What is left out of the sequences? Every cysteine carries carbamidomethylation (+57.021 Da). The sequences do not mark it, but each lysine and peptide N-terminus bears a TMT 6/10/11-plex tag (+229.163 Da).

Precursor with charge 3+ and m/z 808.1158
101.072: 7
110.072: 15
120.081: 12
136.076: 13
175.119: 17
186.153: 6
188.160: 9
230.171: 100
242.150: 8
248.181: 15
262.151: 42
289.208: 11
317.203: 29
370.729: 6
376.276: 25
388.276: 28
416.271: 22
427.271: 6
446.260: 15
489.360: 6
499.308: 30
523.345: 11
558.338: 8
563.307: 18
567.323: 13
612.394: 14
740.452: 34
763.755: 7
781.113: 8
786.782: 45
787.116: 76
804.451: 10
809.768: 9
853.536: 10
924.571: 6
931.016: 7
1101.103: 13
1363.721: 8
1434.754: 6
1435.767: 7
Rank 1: SVM[Oxidation]LQIAATELEKE[Methyl]ESR - 40%; else SVM[Oxidation]LQIAATELEKEE[Methyl]SR - 40%; else SVM[Oxidation]LQIAATELE[Methyl]KEESR - 10%
Organism: Mus musculus
Precursor neutral mass: 2421.326 Da
Assignments, taking the likeliest candidate:
mz,ion
230.17,whole tag
787.12,precursor-CH4SO^3+ 13C
786.78,precursor-CH4SO^3+
262.15,y2
740.45,b5-CH4SO
499.31,b3-CH4SO
317.20,b1
388.28,a2
416.27,b2
563.31,b3
175.12,y1
446.26,y5^2+
612.39,b4-CH4SO
567.32,y7^2+
289.21,a1
853.54,b6-CH4SO
804.45,b5
1363.72,y9
1435.77,y10 13C
101.07,immonium Q
1434.75,y10
924.57,b7-CH4SO

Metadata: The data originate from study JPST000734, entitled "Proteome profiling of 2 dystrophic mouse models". In terms of species, the sample is from Mus musculus. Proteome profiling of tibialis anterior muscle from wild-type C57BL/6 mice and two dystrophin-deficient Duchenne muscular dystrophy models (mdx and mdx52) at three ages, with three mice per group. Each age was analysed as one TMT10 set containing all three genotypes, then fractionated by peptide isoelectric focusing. Sample conditions: strain: C57BL/6 background; material: tibialis anterior muscle; health: mixed: healthy and Duchenne muscular dystrophy models; time: 16 weeks of age; multiplexed genotypes: wild type, mdx, mdx52 (3 mice each); fraction: IEF fraction 72. The peptides result from digestion with trypsin. The peptide ions were fragmented by HCD; the mass spectrometer was Q Exactive.